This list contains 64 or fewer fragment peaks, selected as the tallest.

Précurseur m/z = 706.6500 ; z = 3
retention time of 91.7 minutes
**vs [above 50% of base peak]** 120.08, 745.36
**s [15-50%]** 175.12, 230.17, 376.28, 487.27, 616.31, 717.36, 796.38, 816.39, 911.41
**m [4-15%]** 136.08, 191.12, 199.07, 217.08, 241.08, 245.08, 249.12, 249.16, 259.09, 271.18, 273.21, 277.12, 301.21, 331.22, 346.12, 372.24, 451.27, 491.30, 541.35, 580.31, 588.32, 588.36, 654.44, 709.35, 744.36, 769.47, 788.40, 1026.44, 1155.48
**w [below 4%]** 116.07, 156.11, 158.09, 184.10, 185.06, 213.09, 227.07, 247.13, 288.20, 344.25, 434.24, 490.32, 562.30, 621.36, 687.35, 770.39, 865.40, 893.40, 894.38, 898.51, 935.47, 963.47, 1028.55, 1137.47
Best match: [TMT6plex]-AADEEAFEDN[Deamidated]SEEYIR (prob. 99%)
Modified residues: a TMT 6/10/11-plex tag on the N-terminus and deamidation on N10 | Elemental formula: C87[13C]4H133N20[15N]O37 | Precursor error: +0.3 ppm | Cleavages seen: 15 of 15 | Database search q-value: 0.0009 | Protein match: Exportin-2 (CSE1L, P55060) | Residues: 356-371 | Residues the ladder does not order: none
Annotation: 120.08 immonium F, 136.08 immonium Y, 158.09 y1-NH3, 175.12 y1, 199.07 internal SE-H2O, 217.08 internal SE, 227.07 internal DE-H2O, 230.17 whole tag, 241.08 internal EE-H2O, 245.08 internal DE, 249.12 internal FE-CO, 259.09 internal EE, 271.18 y2-NH3, 273.21 a1, 277.12 internal FE, 288.20 y2, 301.21 b1, 344.25 a2, 346.12 internal SEE, 372.24 b2, 434.24 y3-NH3, 451.27 y3, 487.27 b3, 562.30 y4-H2O, 580.31 y4, 588.32 a4, 616.31 b4, 709.35 y5, 717.36 a5, 745.36 b5, 788.40 a6, 796.38 y6, 816.39 b6, 893.40 y7-H2O, 894.38 y7-NH3, 911.41 y7, 935.47 a7, 963.47 b7, 1026.44 y8, 1137.47 y9-H2O, 1155.48 y9

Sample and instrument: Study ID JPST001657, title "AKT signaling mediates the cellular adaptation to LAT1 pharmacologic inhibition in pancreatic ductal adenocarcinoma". Origin (species): Homo sapiens. Conditions of this sample: strain: MIA PaCa-2; material: cells. Digest: trypsin. Measurements were performed with Q Exactive as the instrument.